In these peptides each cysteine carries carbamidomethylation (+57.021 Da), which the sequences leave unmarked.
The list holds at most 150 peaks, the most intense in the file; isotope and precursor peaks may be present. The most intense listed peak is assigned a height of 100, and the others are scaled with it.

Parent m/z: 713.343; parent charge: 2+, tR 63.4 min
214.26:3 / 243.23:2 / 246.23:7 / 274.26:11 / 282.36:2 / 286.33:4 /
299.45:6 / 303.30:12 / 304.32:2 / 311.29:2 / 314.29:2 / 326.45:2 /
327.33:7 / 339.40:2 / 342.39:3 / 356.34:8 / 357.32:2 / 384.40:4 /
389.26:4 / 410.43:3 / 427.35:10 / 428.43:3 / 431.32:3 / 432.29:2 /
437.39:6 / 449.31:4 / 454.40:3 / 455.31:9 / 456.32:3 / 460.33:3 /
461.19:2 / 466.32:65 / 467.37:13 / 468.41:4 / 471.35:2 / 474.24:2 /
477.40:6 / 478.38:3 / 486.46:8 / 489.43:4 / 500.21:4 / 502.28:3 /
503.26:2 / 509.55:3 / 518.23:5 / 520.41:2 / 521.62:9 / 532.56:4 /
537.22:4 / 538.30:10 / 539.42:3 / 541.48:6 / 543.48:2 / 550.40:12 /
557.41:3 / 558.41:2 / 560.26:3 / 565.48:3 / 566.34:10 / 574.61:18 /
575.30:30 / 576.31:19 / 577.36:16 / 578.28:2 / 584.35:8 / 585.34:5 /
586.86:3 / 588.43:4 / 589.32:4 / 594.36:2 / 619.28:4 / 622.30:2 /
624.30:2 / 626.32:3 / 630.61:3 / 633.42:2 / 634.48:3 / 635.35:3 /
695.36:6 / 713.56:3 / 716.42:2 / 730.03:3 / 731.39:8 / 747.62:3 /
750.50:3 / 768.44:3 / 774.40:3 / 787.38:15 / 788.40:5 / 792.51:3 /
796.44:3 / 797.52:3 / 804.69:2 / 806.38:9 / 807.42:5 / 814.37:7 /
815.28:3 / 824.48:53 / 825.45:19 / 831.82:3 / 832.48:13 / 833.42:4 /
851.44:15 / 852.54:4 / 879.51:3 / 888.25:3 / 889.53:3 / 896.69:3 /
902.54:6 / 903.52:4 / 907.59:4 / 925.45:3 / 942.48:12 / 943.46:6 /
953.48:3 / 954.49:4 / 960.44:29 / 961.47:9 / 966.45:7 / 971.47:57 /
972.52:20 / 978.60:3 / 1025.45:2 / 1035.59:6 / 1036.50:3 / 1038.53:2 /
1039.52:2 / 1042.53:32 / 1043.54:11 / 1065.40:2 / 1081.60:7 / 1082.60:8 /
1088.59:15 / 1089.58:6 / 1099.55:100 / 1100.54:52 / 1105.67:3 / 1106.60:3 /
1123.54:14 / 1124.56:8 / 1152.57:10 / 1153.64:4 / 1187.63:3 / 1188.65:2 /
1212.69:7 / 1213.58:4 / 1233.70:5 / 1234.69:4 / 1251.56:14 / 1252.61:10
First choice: GGVLGAM[+15.9949]ETQYQR, 99%
Mods: oxidation on M7
Formula: C59H96N18O21S
Monoisotopic mass: 1424.6718 Da
Share of listed intensity explained: 58%
Cleavages seen: 10 of 12
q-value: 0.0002
Labelled peaks:
214.26: b3
303.30: y2
327.33: b4
356.34: a5
427.35: a6
437.39: b6-H2O
449.31: y3-NH3
455.31: b6
456.32: b6 13C
466.32: y3
467.37: y3 13C
486.46: y7 2+
550.40: y9 2+
584.35: b7-H2O
594.36: y4
695.36: y5
731.39: b8
806.38: y6-H2O
824.48: y6
825.45: y6 13C
832.48: b9
833.42: b9 13C
942.48: b10-H2O
953.48: y7-H2O
954.49: y7-NH3
960.44: b10
961.47: b10 13C
971.47: y7
972.52: y7 13C
1025.45: y8-NH3
1042.53: y8
1043.54: y8 13C
1082.60: y9-NH3
1099.55: y9
1100.54: y9 13C
1123.54: b11
1124.56: b11 13C
1212.69: y10
1213.58: y10 13C
1233.70: b12-H2O
1251.56: b12
1252.61: b12 13C

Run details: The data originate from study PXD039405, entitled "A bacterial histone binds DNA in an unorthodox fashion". Experimental condition: organism: Bdellovibrio bacteriovorus; material: cells; extract: sucrose gradient top fraction (soluble cytosolic proteins); method: LTQ Orbitrap Velos, CID, 120 min stepped gradient. Protease: trypsin. Fragmentation | CID. Fragment tolerance: 0.5 m/z.